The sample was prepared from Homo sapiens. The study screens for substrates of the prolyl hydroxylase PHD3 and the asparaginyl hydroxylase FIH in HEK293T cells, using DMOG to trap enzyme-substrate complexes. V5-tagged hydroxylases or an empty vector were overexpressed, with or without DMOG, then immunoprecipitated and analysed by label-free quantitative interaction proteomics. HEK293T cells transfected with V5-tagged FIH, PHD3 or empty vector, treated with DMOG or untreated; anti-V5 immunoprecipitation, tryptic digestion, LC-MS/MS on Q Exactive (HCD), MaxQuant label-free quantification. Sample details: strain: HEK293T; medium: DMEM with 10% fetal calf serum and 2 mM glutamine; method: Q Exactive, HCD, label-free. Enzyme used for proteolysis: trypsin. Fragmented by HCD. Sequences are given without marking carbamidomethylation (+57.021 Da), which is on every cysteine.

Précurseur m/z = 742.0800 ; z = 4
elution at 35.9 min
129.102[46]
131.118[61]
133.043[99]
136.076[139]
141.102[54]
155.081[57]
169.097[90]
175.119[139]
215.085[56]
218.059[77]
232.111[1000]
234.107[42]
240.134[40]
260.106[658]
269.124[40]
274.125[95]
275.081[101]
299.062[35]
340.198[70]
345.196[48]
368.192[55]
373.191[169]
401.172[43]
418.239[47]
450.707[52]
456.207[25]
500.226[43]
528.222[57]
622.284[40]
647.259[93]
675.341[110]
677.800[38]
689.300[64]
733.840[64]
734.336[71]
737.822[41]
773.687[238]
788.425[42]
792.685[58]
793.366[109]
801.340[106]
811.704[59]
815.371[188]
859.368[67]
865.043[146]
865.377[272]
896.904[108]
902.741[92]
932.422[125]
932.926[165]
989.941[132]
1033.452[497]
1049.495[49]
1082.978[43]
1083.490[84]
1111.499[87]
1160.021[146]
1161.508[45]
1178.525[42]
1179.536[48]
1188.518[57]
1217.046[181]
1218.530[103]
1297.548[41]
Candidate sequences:
* CVICGGPGVSDAYYCKECTIQEKDR, 99%
PTMs: only the fixed ones | Calculated mass: 2964.2874 Da | Precursor mass error: +1.2 ppm | Intensity explained: 81% | Protein: PHD finger-like domain-containing protein 5A (PHF5A, Q7RTV0) | Organism: Homo sapiens
What each peak is:
a2	232.111
b2	260.106
y16(2+)	1033.452
y22(3+) 13C	865.377
y19(3+)	773.687
y12(2+)	815.371
y21(2+)	1217.046
b3	373.191
y14(2+) 13C	932.926
y22(3+)	865.043
y19(2+)	1160.021
y1	175.119
Imm-Y	136.076
y15(2+)	989.941
y14(2+)	932.422
y5	675.341
y13(2+)	896.904
b8	801.340
internal CGG	275.081
a1	133.043
b6	647.259
y23(3+)	902.741
y18(2+)	1111.499
internal CG	218.059
y11(2+) 13C	734.336
y16(3+)	689.300
y11(2+)	733.840
y21(3+)	811.704
y20(3+)	792.685
y20(2+)	1188.518
internal GP	155.081
y8	1049.495
y20-H2O(2+)	1179.536
a3	345.196
y3	418.239
y9-NH3	1161.508
y17(2+)	1082.978
y6	788.425
prec-NH3(4+)	737.822
internal GGPG	269.124
internal PGVSD	456.207